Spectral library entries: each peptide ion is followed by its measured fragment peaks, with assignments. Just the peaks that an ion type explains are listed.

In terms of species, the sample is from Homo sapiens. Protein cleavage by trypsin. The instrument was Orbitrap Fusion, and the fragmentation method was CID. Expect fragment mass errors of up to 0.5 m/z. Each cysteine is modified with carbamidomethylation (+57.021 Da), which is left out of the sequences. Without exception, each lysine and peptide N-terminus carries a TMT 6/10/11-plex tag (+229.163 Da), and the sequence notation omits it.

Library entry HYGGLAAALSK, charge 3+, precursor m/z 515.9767
376.3, 50 "y1"
377.2, 9 "y1 iso1"
379.4, 2 "b5^2"
414.8, 14 "b6^2"
450.4, 29 "b7^2"
463.3, 61 "y2"
464.3, 9 "y2 iso1"
485.9, 100 "b8^2"
510.0, 12 "prec-H2O^3"
530.4, 3 "b2"
542.4, 79 "b9^2"
576.5, 35 "y3"
577.5, 11 "y3 iso1"
586.0, 85 "b10^2"
629.4, 2 "y4-H2O"
647.4, 8 "y4"
648.5, 2 "y4 iso1"
718.5, 2 "y5"
Estimated confidence: 0.99

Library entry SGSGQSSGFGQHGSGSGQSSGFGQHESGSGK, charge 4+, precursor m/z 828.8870
577.3, 35 "y4"
664.4, 100 "y5"
665.5, 14 "y5 iso1"
673.8, 27 "b12^2"
702.2, 45 "y20^3 or b13^2"
793.4, 62 "y6"
794.4, 20 "y6 iso1"
811.5, 21 "y14^2"
910.5, 23 "b18^2"
911.9, 29 "y17^2"
913.0, 49 "b27^3"
983.9, 51 "y19^2"
1052.6, 20 "y20^2"
1099.4, 13 "b22^2"
1119.0, 13 "b23-H2O^2"
1128.1, 18 "b23^2"
1192.2, 17 "b24^2"
1209.5, 33 "b11"
1346.7, 13 "b12"
Estimated confidence: 0.99

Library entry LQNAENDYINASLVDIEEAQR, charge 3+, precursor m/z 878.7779
374.2, 11 "y3"
503.3, 28 "y4"
504.2, 7 "y4 iso1"
632.4, 20 "y5"
633.3, 11 "y5 iso1"
738.6, 100 "b11^2"
860.4, 27 "y7"
888.1, 24 "b14^2"
899.5, 7 "b6"
936.6, 31 "b15-H2O^2"
959.5, 33 "y8"
960.5, 18 "y8 iso1"
1002.4, 26 "b16^2"
1072.6, 8 "y9"
1177.6, 8 "b8"
1178.6, 7 "b8 iso1"
1290.7, 18 "b9"
1291.6, 16 "b9 iso1"
1344.7, 7 "y12"
1404.7, 9 "b10"
Estimated confidence: 0.99